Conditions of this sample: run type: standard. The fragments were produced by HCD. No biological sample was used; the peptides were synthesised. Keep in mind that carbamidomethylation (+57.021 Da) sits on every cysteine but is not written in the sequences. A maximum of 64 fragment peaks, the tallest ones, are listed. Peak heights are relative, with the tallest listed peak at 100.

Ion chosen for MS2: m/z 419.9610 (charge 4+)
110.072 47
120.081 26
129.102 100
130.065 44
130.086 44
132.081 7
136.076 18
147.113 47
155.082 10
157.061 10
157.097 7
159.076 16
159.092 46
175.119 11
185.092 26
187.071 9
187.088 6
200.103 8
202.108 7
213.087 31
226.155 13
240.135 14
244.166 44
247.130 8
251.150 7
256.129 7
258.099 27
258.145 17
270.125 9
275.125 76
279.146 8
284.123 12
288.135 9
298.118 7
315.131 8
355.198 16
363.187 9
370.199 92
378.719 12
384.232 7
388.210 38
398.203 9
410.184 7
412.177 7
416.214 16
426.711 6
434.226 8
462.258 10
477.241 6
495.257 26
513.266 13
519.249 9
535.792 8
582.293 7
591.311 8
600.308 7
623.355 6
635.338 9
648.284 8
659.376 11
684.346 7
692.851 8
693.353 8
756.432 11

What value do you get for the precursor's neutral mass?
M = (m/z − 1.00728) × 4 = 1675.815 Da.

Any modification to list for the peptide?
No, none.

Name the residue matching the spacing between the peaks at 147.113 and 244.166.
Taking the difference yields 97.053, in agreement with proline (P), residue mass 97.053.

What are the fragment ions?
{"y1": 147.113, "y2": 244.166, "y4++": 251.150, "y6": 659.376, "y7": 756.432, "y7++": 378.719, "b2": 275.125, "b3": 388.210, "b4": 519.249, "b5": 648.284, "y1-H2O": 129.102, "y1-NH3": 130.086, "y2-H2O": 226.155, "y3-H2O": 355.198, "y12-H2O++": 692.851, "y12-NH3++": 693.353, "b3-H2O": 370.199, "a2": 247.130, "int PG": 155.082, "int SP-CO": 157.097, "int GT": 159.076, "int SP": 185.092, "int KE-H2O": 240.135, "int PGT": 256.129, "int KE": 258.145, "int GTKE": 416.214, "int PGTKE": 513.266, "imm(H)": 110.072, "imm(W)": 159.092}

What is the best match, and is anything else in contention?
HHLMEWSPGTKEPK [0.99]

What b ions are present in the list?
b2, b3, b4 and b5.

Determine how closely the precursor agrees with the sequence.
m/z (calc) = 419.9608; error = +0.5 ppm.

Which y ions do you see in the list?
y1, y2, y4, y6 and y7.